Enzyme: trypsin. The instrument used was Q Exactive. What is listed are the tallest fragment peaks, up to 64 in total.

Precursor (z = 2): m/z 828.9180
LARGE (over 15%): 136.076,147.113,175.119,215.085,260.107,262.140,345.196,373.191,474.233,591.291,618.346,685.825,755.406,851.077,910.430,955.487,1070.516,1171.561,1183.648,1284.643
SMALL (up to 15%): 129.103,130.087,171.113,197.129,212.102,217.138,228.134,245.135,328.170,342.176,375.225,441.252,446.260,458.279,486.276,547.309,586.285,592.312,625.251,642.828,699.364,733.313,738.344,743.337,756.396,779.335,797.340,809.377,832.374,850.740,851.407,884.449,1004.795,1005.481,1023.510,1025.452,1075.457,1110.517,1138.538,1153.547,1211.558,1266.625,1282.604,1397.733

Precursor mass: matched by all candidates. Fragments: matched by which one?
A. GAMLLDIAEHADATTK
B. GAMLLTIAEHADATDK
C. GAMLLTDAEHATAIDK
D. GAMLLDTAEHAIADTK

C fits best. b and y ions with a match: 10 for A, 12 for B, 21 for C and 16 for D.

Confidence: 0.99
Assignments:
129.103	y1-H2O
130.087	y1-NH3
147.113	y1
260.107	b3
262.140	y2
345.196	a4
373.191	b4
375.225	y3
446.260	y4
458.279	a5
486.276	b5
547.309	y5
586.285	y11++
618.346	y6
642.828	y12++
699.364	y13++
755.406	y7
884.449	y8
955.487	y9
1070.516	y10
1110.517	b11
1153.547	y11-H2O
1171.561	y11
1266.625	y12-H2O
1282.604	b13
1284.643	y12
1397.733	y13